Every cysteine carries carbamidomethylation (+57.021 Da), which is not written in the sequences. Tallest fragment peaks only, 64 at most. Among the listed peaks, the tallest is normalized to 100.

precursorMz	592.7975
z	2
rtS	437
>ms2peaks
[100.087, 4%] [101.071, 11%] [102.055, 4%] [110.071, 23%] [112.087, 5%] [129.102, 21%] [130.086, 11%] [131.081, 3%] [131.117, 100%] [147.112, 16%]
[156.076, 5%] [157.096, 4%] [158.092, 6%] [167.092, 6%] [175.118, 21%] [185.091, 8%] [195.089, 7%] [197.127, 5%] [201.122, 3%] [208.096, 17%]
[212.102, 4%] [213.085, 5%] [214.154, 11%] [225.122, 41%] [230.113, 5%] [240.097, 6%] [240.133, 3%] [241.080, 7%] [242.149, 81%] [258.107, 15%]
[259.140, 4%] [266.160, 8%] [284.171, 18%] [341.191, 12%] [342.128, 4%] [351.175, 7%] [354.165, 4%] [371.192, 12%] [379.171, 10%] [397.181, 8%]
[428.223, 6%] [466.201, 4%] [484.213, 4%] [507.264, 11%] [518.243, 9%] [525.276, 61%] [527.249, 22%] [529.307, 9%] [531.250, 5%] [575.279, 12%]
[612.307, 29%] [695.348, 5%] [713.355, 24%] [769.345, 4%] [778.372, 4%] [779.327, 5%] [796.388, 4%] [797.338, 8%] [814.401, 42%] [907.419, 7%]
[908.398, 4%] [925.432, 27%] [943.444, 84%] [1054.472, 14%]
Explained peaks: 147.11 is y1 +K, 284.17 is y2 +H, 341.19 is y3 +G, 428.22 is y4 +S, 525.28 is y5 +P, 612.31 is y6 +S, 713.36 is y7 +T, 814.40 is y8 +T, 943.44 is y9 +E, 242.15 is b2 +LQ, 371.19 is b3 +E, 129.10 is y1-H2O, 130.09 is y1-NH3, 266.16 is y2-H2O, 507.26 is y5-H2O, 695.35 is y7-H2O, 796.39 is y8-H2O, 925.43 is y9-H2O, 1054.47 is y10-NH3, 527.25 is y10-H2O 2+, 225.12 is b2-NH3, 354.17 is b3-NH3, 214.15 is a2, 157.10 is internal SP-CO, 185.09 is internal SP, 230.11 is internal QE-CO, 240.10 is internal QE-H2O, 258.11 is internal QE, 379.17 is internal PSGH, 101.07 is imm(Q), 102.06 is imm(E), 110.07 is imm(H)
Plausible peptides:
1) LQETTSPSGHK (99%)
Chemical formula: C49H81N15O19
Theoretical neutral mass: 1183.5833 Da
Intensity explained: 68%
Backbone bonds with an ion: 9 of 10
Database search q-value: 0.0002
Order not fixed by the main ion series: L1-Q2

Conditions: The digesting enzyme was trypsin. Fragmentation by HCD; spectra measured on Q Exactive HF.